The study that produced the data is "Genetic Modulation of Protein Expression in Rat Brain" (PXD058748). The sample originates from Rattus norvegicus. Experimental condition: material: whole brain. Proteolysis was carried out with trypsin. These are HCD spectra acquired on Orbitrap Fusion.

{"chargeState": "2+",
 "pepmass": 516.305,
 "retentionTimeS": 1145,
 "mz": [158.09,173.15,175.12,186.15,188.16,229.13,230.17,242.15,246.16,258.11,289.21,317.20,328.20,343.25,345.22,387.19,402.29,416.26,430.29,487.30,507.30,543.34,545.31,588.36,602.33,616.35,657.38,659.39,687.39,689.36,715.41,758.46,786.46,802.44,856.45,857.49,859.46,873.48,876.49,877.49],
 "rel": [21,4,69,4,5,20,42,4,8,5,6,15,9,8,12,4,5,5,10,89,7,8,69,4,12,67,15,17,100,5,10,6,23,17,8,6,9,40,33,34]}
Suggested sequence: [TMT6plex]-SLDAAVAR
Certainty: near certain, 99%
Not ruled out: none found
Monoisotopic mass: 1030.5974 Da | Intensity explained: 77% | Cleavages seen: 7 of 7 | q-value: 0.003 | Source protein: Phosphatidylinositol 4-kinase alpha (Pi4ka, O08662) | Organism: Rattus norvegicus
Assigned peaks: 687.39 b5, 487.30 y5, 175.12 y1, 545.31 b3, 616.35 b4, 230.17 tag ion, 786.46 b6, 158.09 y1-17, 229.13 y2-17, 659.39 a5, 317.20 b1, 602.33 y6, 345.22 y3, 715.41 y7, 430.29 b2, 328.20 y3-17, 246.16 y2, 507.30 p-18^2, 758.46 a6, 289.21 a1, 857.49 b7, 416.26 y4, 402.29 a2, 258.11 DAA internal, 242.15 AAV internal, 588.36 a4